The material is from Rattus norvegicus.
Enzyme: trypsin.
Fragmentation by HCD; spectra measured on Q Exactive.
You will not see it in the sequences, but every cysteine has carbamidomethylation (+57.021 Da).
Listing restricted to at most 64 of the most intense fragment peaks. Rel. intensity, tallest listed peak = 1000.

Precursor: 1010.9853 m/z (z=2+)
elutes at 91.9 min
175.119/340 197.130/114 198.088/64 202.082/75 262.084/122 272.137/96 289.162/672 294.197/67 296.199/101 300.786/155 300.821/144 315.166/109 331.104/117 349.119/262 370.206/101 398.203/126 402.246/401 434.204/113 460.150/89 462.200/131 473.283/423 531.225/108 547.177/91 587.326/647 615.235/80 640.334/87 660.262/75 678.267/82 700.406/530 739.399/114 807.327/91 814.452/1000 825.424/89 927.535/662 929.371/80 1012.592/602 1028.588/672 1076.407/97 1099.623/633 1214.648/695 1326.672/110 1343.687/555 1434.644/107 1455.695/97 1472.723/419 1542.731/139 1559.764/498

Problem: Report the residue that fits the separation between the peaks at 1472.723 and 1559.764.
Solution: A residue mass of 87.032, that of serine (S), matches the observed gap of 87.041.

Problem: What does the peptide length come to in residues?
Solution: Its length is 19 residues.

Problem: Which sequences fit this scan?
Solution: LSGGM(ox)SEEDATLNLNAINR
P(correct): 0.99

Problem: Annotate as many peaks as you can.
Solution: 814.452 [y7] | 1214.648 [y11] | 1028.588 [y9] | 289.162 [y2] | 927.535 [y8] | 587.326 [y5] | 1099.623 [y10] | 1343.687 [y12] | 700.406 [y6] | 1559.764 [y14] | 473.283 [y4] | 1472.723 [y13] | 402.246 [y3] | 175.119 [y1] | 349.119 [int. SGGM(ox)] | 1542.731 [y14-NH3] | 462.200 [b5] | 398.203 [b5-CH4SO] | 262.084 [int. GGM(ox)] | 434.204 [a5] | 1326.672 [y12-NH3] | 315.166 [b4] | 531.225 [b6-H2O] | 1434.644 [b14] | 1455.695 [y13-NH3] | 1076.407 [b11-H2O] | 272.137 [y2-NH3] | 807.327 [b8] | 202.082 [int. SGG] | 660.262 [b7-H2O]

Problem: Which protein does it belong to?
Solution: Fructose-bisphosphate aldolase (Aldob, F7FHU2), residues 302 to 320.

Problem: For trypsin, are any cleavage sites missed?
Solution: Missed sites: 0.

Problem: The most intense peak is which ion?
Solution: The signal at m/z 814.452 corresponds to y7, namely the last 7 residues (NLNAINR), charge 1+.

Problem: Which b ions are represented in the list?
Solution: b4, b5, b8 and b14.